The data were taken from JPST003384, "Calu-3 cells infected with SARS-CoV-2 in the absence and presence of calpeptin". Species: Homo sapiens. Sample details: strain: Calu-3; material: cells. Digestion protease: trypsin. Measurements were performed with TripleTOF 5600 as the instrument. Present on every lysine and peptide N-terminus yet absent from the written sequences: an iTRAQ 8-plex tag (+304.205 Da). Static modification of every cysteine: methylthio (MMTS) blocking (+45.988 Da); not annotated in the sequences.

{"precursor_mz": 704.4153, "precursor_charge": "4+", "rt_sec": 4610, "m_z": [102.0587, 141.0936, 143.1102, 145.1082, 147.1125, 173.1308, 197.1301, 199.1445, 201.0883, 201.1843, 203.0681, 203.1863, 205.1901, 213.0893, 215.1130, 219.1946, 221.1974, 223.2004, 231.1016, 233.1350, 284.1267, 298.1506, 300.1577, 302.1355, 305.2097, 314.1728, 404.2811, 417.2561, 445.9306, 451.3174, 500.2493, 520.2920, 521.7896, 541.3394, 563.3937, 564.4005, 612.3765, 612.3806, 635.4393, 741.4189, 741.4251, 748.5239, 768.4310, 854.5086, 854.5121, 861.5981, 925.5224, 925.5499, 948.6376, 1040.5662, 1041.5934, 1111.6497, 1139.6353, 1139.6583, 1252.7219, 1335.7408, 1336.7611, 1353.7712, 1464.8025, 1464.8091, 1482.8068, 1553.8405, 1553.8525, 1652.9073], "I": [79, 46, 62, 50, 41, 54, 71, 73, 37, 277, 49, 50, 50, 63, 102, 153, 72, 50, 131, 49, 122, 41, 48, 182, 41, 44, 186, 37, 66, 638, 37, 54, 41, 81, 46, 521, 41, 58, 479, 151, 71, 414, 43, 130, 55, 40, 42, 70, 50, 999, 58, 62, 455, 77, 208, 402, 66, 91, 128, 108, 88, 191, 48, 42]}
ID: VHAELADVLTEAVVDSILAIK
Probability correct: 99%
Chemical formula: C113[13C]14H216N30[15N]2O38; Matched intensity: 63%; Bonds covered: 19 of 20; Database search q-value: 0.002; Protein: T-complex protein 1 subunit zeta (CCT6A, P40227); Location: 160-180; Measured neutral mass: 2813.632 Da
Peaks accounted for: 199.1445 int(VV), 201.0883 int(AE), 203.0681 int(DS), 300.1577 int(LAD), 302.1355 int(TEA), 305.2097 cleaved tag, 314.1728 int(AEL), 404.2811 b1, 451.3174 y1, 541.3394 b2, 564.4005 y2, 612.3765 b3, 635.4393 y3, 741.4189 b4, 748.5239 y4, 854.5086 b5, 861.5981 y5, 925.5499 b6, 948.6376 y6, 1040.5662 b7, 1139.6353 b8, 1252.7219 b9, 1353.7712 b10, 1464.8025 b11-H2O, 1482.8068 b11, 1553.8525 b12, 1652.9073 b13